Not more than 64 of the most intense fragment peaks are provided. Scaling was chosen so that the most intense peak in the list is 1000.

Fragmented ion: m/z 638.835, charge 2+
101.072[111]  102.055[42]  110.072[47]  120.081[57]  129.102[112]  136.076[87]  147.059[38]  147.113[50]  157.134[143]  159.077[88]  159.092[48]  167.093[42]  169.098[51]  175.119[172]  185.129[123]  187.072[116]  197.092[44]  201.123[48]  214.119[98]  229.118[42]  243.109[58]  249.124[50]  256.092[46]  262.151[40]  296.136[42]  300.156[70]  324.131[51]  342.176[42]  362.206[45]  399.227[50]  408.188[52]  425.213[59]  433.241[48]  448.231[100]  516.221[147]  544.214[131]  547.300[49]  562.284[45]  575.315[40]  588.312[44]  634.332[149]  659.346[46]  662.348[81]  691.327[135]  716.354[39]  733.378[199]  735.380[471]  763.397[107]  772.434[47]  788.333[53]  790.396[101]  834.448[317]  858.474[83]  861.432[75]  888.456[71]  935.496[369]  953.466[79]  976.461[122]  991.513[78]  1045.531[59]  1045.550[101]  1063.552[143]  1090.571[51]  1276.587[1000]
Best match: VNQTVTSVWSR, confident
Modifications: none | Elemental formula: C55H89N17O18 | Calculated mass: 1275.6571 Da | Bond coverage: 9 of 10 | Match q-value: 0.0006 | Measured neutral mass: 1275.655 Da
Interpreted peaks: y6 = 735.38 | y8 = 935.50 | y7 = 834.45 | y1 = 175.12 | y5 = 634.33 | y9 = 1063.55 | imm. Q = 101.07 | y9-H2O = 1045.55 | y3 = 448.23 | b2 = 214.12 | b4-H2O = 425.21 | y4 = 547.30 | imm. W = 159.09 | b2-NH3 = 197.09 | b3 = 342.18 | y2 = 262.15

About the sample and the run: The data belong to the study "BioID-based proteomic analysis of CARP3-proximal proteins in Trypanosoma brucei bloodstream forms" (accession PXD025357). The sample derives from Trypanosoma brucei. The sample: material: cells; time: bloodstream form. Enzymatic digestion was performed using trypsin. Run on Q Exactive. Note that fragments of known charge are reported as if singly charged.